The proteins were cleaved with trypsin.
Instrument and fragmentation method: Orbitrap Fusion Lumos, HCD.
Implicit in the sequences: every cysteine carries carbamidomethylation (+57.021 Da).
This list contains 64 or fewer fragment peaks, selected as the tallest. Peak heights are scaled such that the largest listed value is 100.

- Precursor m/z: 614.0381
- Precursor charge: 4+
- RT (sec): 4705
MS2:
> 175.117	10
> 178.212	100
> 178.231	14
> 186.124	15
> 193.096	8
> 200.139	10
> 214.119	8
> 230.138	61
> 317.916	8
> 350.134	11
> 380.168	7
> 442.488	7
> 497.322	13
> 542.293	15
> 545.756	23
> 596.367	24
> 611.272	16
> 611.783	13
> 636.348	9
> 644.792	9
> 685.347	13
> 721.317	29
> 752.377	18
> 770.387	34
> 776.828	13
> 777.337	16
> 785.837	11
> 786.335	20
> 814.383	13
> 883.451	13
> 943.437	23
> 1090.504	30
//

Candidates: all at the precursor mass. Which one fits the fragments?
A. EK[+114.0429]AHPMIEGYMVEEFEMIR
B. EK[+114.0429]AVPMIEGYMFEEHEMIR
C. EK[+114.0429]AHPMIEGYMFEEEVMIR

The answer is EK[+114.0429]AVPMIEGYMFEEHEMIR, option B. The counts of b and y ions that match are 1 for A, 11 for B and 1 for C.

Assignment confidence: high
Peak labels: y1 +R (175.117) | y5 (685.347) | y6 +E (814.383) | y7 +E (943.437) | y8 +F (1090.504) | y8++ (545.756) | y9++ +M (611.272) | y11++ +GY (721.317) | y12++ +E (785.837) | b4 (542.293) | b6 +PM (770.387) | y12-H2O++ (776.828) | y12-NH3++ (777.337) | b6-H2O (752.377) | int(EGY) (350.134) | y12++ 13C (786.335)